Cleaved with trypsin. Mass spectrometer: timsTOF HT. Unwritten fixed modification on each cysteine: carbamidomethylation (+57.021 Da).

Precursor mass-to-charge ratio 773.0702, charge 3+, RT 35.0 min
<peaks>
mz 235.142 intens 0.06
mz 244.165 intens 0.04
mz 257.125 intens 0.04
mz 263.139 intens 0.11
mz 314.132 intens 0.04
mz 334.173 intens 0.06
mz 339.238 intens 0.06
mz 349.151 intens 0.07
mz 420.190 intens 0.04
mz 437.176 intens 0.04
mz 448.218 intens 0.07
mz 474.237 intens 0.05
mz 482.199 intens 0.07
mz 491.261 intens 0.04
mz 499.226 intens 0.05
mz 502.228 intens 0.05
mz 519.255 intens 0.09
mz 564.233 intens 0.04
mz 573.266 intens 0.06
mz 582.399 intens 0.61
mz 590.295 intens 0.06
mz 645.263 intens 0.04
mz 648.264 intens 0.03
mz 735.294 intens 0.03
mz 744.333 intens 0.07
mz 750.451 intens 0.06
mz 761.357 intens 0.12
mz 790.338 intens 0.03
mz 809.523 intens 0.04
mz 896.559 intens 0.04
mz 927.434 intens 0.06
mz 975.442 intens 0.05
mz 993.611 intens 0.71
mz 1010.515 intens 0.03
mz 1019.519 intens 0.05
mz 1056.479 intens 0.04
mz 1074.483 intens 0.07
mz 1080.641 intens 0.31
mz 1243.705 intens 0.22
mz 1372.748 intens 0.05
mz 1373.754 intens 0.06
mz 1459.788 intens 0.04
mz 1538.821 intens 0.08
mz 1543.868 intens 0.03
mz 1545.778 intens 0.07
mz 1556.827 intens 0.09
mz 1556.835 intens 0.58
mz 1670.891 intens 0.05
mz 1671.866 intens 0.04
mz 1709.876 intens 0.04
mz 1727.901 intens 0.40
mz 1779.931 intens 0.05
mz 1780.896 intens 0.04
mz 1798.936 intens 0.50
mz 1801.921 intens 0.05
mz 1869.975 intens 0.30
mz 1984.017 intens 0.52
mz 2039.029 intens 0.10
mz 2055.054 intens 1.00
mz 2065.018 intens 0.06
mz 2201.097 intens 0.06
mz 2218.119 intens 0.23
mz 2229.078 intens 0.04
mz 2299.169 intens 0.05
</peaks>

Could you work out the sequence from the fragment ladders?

Precursor: m/z 773.0702; charge: 3+; neutral mass: 2316.189 Da.

The y series is read from the C-terminus and starts from water plus a proton (19.018):
y2 244.165: +225.147 = a gap that fits K + P (order open)
y 582.399: +338.234 = a gap of unknown composition
y 809.523: +227.124 = a gap that fits A + R, or L/I + N, or Q + V (order open)
y 896.559: +87.036 = S
y 993.611: +97.052 = P
y 1080.641: +87.030 = S
y 1243.705: +163.064 = Y
y 1372.748: +129.043 = E
y 1459.788: +87.040 = S
y 1556.835: +97.047 = P
y 1670.891: +114.056 = N
y 1727.901: +57.010 = G
y 1798.936: +71.035 = A
y 1869.975: +71.039 = A
y 1984.017: +114.042 = N
y 2055.054: +71.037 = A
y 2218.119: +163.065 = Y
Spacing between the final y ion and MH+: 99.08 = V

Reading the b ions from the N-terminus, with a proton (1.007) as the start:
b2 263.139: +262.132 = a gap that fits V + Y (order open)
b3 334.173: +71.034 = A
b4 448.218: +114.045 = N
b5 519.255: +71.037 = A
b6 590.295: +71.040 = A
b8 761.357: +171.062 = a gap that fits G + N (order open)
b 1074.483: +313.126 = a gap of unknown composition

Partial sequence: VYANAAGNPSEYSPS[227.124 Da][338.234 Da][225.147 Da].

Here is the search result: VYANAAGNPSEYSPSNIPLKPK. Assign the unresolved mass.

Gap 227.124 -> NI (227.127)
Gap 338.234 -> PLK (338.232)
Gap 225.147 -> PK (225.148)
Peptide mass: 2316.175 Da (calculated).

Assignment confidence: very strong
Fragment annotation: 244.165 (y2) | 582.399 (y5) | 809.523 (y7) | 896.559 (y8) | 993.611 (y9) | 1080.641 (y10) | 1243.705 (y11) | 1372.748 (y12) | 1459.788 (y13) | 1556.835 (y14) | 1670.891 (y15) | 1727.901 (y16) | 1798.936 (y17) | 1869.975 (y18) | 1984.017 (y19) | 2055.054 (y20) | 2218.119 (y21) | 263.139 (b2) | 334.173 (b3) | 448.218 (b4) | 519.255 (b5) | 590.295 (b6) | 761.357 (b8) | 1074.483 (b11) | 1538.821 (y14-H2O) | 1709.876 (y16-H2O) | 1019.519 (y20-NH3^2) | 2201.097 (y21-NH3) | 502.228 (b5-NH3) | 573.266 (b6-NH3) | 744.333 (b8-NH3) | 927.434 (b10-H2O) | 1056.479 (b11-H2O) | 235.142 (a2) | 491.261 (a5) | 257.125 (int(ANA)) | 314.132 (int(PSE)) | 339.238 (int(PLK)) | 349.151 (int(YAN)) | 420.190 (int(YANA)) | 564.233 (int(PSEYS)) | 1373.754 (y12+i)